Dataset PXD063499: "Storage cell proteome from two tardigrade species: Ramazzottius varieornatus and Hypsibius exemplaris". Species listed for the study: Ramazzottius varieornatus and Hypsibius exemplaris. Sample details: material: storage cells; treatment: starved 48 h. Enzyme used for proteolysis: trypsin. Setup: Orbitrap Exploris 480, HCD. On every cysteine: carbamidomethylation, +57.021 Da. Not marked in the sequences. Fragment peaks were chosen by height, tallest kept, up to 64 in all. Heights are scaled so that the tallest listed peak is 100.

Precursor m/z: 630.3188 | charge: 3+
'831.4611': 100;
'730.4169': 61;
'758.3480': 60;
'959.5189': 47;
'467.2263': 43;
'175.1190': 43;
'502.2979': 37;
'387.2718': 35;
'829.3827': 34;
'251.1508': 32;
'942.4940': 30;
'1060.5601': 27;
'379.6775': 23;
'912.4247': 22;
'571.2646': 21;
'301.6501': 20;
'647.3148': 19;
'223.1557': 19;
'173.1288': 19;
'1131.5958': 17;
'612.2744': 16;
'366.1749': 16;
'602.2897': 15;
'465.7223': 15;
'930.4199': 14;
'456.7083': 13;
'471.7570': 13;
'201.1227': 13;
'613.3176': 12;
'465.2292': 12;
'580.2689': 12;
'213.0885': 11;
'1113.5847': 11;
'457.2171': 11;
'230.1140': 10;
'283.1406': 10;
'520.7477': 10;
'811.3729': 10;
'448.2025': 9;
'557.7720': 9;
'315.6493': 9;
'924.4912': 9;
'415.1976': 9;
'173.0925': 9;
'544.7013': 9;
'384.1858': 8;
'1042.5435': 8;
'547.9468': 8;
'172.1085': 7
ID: HLDTYQATQTVEDLVR
ID confidence: 0.99
Modifications: none
Elemental formula: C81H129N23O29
Calculated monoisotopic mass: 1887.9327 Da
Error: +1.0 ppm
Explained intensity: 83%
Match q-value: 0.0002
Taxon: Ramazzottius varieornatus
Measured neutral mass: 1887.935 Da
Order not shown by the fragments: H1-L2, V11-E12, L14-V15
Explained peaks:
831.4611 y7
730.4169 y6
758.3480 b6
959.5189 y8
467.2263 b4
175.1190 y1
502.2979 y4
387.2718 y3
829.3827 b7
251.1508 b2
942.4940 y8-17
1060.5601 y9
379.6775 b6^2
912.4247 b8-18
571.2646 b10-18^2
223.1557 a2
173.1288 TV-28 internal
1131.5958 y10
612.2744 b5-18
366.1749 b3
465.7223 b8^2
930.4199 b8
456.7083 b8-18^2
471.7570 y8-17^2
201.1227 TV internal
580.2689 b10^2
1113.5847 y10-18
230.1140 TQ internal
520.7477 b9-18^2
811.3729 b7-18
315.6493 b5^2
415.1976 b7^2
173.0925 AT internal
1042.5435 y9-18